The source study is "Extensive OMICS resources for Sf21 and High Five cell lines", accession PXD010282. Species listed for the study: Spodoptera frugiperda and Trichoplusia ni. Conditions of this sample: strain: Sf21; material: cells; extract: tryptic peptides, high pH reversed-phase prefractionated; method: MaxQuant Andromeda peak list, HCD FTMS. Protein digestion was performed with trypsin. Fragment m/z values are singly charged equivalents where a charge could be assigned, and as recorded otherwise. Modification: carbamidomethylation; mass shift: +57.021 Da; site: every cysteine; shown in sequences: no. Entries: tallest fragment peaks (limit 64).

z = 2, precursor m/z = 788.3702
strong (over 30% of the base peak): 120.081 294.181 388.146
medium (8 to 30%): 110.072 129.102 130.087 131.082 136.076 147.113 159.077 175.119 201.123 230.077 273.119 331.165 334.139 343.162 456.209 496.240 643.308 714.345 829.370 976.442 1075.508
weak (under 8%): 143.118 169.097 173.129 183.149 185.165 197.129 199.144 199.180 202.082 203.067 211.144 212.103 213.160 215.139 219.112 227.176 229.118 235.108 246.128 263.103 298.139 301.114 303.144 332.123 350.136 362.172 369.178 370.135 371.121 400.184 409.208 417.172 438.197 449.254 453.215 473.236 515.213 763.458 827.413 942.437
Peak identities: 120.081 immonium F; 129.102 y1-H2O; 130.087 y1-NH3; 131.082 a2; 147.113 y1; 159.077 b2; 185.165 internal-IV-CO; 201.123 internal-DI-CO; 202.082 internal-ND-CO; 203.067 internal-SD; 213.160 internal-IV; 219.112 internal-AF; 229.118 internal-DI; 230.077 internal-ND; 235.108 internal-FS; 263.103 internal-FD; 273.119 b3; 294.181 y2; 301.114 internal-AND; 332.123 internal-FSD-H2O; 334.139 internal-FDA; 343.162 internal-NDI; 350.136 internal-FSD; 362.172 internal-VFD; 370.135 b4-H2O; 371.121 b4-NH3; 388.146 b4; 409.208 y3; 496.240 y4; 643.308 y5; 714.345 y6; 829.370 y7; 976.442 y8; 1075.508 y9
Best candidate: SANDIVFDAFSDFK
How sure: high, 99%
Mods: none | Molecular formula: C72H102N16O24 | Calculated monoisotopic mass: 1574.7253 Da | Mass error: +0.4 ppm | Neutral mass: 1574.726 Da | Stretches of unproven order: S1-A2